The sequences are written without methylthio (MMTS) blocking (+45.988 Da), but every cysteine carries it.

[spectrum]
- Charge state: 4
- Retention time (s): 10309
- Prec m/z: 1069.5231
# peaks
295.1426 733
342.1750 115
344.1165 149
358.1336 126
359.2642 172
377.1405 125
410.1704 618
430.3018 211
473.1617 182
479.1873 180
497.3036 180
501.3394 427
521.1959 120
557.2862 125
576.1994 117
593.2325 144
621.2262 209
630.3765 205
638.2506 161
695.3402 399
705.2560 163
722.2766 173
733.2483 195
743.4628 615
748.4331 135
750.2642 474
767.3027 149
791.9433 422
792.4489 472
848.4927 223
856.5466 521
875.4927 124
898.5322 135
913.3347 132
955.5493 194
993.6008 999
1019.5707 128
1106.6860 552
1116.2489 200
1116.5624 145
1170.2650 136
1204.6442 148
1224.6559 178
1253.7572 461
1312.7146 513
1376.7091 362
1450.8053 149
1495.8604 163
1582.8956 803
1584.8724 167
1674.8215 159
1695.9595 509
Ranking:
#1 FFDNNEYSEEYDVSKEELQNVISNQFIHLLEAAIVK: very likely, 90%
Modifications: none
Backbone bonds with an ion: 17 of 35
Protein: DNA-directed RNA polymerase I subunit RPA190 (RPA190, P10964)
Residues: 1296-1331
Observed mass: 4274.063 Da
Peak identities:
993.6008	y9
1582.8956	y14
295.1426	b2
410.1704	b3
743.4628	y7
1106.6860	y10
856.5466	y8
1695.9595	y15
750.2642	b6-NH3
792.4489	y14++ M+1
1253.7572	y11
501.3394	y5
791.9433	y14++
848.4927	y15++
430.3018	y4
621.2262	b5-NH3
630.3765	y6
473.1617	internal-DNNE
497.3036	y9++
359.2642	y3
1495.8604	y13
638.2506	b5
344.1165	internal-DNN
767.3027	b6
1204.6442	y21++
1170.2650	y30+++
748.4331	y13++
913.3347	b7-NH3
358.1336	internal-NNE
521.1959	internal-NNEY
342.1750	internal-QNV

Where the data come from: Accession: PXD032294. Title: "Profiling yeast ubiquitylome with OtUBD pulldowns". The origin of the sample is Saccharomyces cerevisiae. Sample conditions: material: whole cell lysate, affinity pulldown eluate; medium: YPD; time: mid-exponential phase. Protein cleavage by trypsin. Mass spectrometer: Q Exactive.